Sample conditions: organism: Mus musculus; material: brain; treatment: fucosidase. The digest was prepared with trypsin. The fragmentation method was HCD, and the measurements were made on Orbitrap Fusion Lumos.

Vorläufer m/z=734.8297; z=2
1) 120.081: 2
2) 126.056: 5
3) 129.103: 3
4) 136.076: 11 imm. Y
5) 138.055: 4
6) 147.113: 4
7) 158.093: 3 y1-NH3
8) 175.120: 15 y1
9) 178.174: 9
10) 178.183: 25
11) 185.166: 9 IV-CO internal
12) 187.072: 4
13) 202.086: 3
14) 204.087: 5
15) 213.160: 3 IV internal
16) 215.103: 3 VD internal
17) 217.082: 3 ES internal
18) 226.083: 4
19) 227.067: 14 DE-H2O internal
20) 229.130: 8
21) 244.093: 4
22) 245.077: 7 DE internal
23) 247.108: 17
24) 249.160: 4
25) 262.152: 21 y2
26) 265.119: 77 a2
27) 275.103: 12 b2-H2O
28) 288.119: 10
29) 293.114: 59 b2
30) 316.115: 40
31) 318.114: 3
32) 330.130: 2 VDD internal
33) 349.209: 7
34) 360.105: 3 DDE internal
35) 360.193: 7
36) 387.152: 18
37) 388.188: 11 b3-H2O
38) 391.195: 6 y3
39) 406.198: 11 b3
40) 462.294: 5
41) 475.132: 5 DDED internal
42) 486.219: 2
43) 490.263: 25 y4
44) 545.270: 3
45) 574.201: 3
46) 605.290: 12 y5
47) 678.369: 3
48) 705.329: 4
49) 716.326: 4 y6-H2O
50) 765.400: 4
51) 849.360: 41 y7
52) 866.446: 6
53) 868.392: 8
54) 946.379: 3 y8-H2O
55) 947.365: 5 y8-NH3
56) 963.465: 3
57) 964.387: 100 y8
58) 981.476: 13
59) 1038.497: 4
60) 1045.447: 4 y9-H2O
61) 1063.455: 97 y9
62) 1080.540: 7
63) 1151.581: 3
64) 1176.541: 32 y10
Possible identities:
* EYIVDDEDVESR [99%]
Formula: C61H93N15O27; Mass error: +5.7 ppm; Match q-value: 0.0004; Measured neutral mass: 1467.645 Da